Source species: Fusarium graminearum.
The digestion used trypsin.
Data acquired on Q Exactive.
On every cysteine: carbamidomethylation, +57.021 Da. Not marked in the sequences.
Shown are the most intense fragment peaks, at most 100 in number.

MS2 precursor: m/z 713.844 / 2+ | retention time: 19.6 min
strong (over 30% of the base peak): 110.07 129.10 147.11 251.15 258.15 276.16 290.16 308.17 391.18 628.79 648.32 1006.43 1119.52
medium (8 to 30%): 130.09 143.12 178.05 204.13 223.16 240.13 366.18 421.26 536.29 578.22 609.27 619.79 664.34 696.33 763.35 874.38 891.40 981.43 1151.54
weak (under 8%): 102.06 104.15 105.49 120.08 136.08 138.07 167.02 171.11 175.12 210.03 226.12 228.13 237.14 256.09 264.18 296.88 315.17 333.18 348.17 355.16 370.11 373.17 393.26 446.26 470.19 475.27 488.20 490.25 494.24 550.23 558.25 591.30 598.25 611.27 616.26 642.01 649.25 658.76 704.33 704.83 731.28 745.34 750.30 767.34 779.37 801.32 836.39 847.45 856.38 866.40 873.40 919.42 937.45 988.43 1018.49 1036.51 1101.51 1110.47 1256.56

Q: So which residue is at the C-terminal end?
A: K, lysine.

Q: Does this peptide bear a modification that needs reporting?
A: None.

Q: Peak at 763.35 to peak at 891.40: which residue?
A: Gap of 128.05 observed, consistent with residue mass 128.06 for glutamine (Q).

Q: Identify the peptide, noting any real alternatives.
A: AVHLDQDGTVDEK 0.99

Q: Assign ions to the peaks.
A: 102.06: immonium E, 110.07: immonium H, 129.10: y1-H2O, 130.09: y1-NH3, 143.12: a2, 147.11: y1, 171.11: b2, 223.16: int(HL-CO), 237.14: int(VH), 251.15: int(HL), 258.15: y2-H2O, 276.16: y2, 290.16: b3-H2O, 308.17: b3, 366.18: int(HLD), 373.17: y3-H2O, 391.18: y3, 393.26: a4, 421.26: b4, 490.25: y4, 494.24: int(HLDQ), 536.29: b5, 591.30: y5, 619.79: y11-H2O 2+, 628.79: y11 2+, 648.32: y6, 664.34: b6, 745.34: y7-H2O, 763.35: y7, 779.37: b7, 836.39: b8, 873.40: y8-H2O, 874.38: y8-NH3, 891.40: y8, 919.42: b9-H2O, 937.45: b9, 988.43: y9-H2O, 1006.43: y9, 1018.49: b10-H2O, 1036.51: b10, 1101.51: y10-H2O, 1119.52: y10, 1151.54: b11